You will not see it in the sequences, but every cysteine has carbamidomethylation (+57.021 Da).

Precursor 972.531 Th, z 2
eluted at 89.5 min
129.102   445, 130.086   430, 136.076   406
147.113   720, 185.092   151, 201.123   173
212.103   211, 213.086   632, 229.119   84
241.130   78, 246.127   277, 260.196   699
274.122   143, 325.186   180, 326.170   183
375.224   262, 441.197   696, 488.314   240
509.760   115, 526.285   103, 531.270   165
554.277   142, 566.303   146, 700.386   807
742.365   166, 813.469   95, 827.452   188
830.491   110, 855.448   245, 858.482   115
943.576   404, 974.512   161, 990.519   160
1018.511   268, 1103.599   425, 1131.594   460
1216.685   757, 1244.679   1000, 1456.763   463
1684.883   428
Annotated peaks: 147.113 is y1+ +K | 260.196 is y2+ +L | 375.224 is y3+ +D | 700.386 is y6+ +PDI | 813.469 is y7+ +I | 274.122 is b2+ +CL | 531.270 is b4+ +TR | 742.365 is b6+ +PN | 855.448 is b7+ +I | 1018.511 is b8+ +Y | 509.760 is b8++ | 1131.594 is b9+ +L | 566.303 is b9++ | 1244.679 is b10+ +I | 1456.763 is b12+ +PD | 1684.883 is b14+ +ID | 129.102 is y1-H2O+ | 130.086 is y1-NH3+ | 246.127 is a2+ | 827.452 is a7+ | 990.519 is a8+ | 1103.599 is a9+ | 1216.685 is a10+ | 185.092 is internal PD-CO | 201.123 is internal DI-CO | 212.103 is internal PN | 213.086 is internal PD | 229.119 is internal DI | 325.186 is internal PNI | 326.170 is internal IPD | 441.197 is internal PDID | 136.076 is Y immonium
Peptide matches:
1. CLTRPNIYLIPDIDLK (near certain)
Elemental formula: C88H146N22O25S
Matched intensity: 90%
Specificity: one end was not made by the enzyme

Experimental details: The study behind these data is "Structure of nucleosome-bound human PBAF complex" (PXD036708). Sample species: Homo sapiens. The sample: strain: Expi293F; material: purified recombinant PBAF complex bound to acetylated nucleosome; treatment: DSS cross-linking with ADP-BeF3. The enzyme used for digestion was trypsin. Precursors were fragmented using HCD; instrument: Q Exactive.